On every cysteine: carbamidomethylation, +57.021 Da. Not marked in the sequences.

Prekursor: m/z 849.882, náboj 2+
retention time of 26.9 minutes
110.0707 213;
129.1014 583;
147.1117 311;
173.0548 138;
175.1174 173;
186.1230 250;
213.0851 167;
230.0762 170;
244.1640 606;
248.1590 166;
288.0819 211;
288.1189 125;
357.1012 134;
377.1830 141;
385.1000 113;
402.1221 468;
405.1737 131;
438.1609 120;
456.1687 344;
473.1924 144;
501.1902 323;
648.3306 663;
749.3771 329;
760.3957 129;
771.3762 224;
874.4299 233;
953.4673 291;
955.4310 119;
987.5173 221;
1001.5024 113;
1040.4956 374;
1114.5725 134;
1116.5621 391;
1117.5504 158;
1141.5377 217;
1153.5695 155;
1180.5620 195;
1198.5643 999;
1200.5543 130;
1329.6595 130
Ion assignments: 129.1014 y(1)-H2O, 147.1117 y(1), 173.0548 b(2), 230.0762 internal DN, 244.1640 y(2), 288.0819 b(3), 385.1000 b(4)-NH3, 402.1221 b(4), 405.1737 internal PSGY, 473.1924 a(5), 501.1902 b(5), 648.3306 y(6), 749.3771 y(7), 953.4673 y(9), 1040.4956 y(10), 1141.5377 y(11), 1180.5620 y(12)-H2O, 1198.5643 y(12)
Rank 1: DGDNVGTSGFTPSGYPK
Conf.: 0.99
Alternatives: none
Modifications: none; Elemental formula: C73H107N19O28; Monoisotopic mass: 1697.7533 Da; Intensity explained: 61%; Residues the ladder does not order: D1-G2, G9-F10, P12-Y15

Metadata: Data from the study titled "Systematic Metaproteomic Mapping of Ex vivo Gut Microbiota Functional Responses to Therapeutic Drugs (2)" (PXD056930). Conditions of this sample: organism: human gut metagenome; material: feces (ex vivo cultured gut microbiota). Proteolysis was carried out with trypsin. Instrument used: Orbitrap Exploris 480. Fragmentation used: HCD.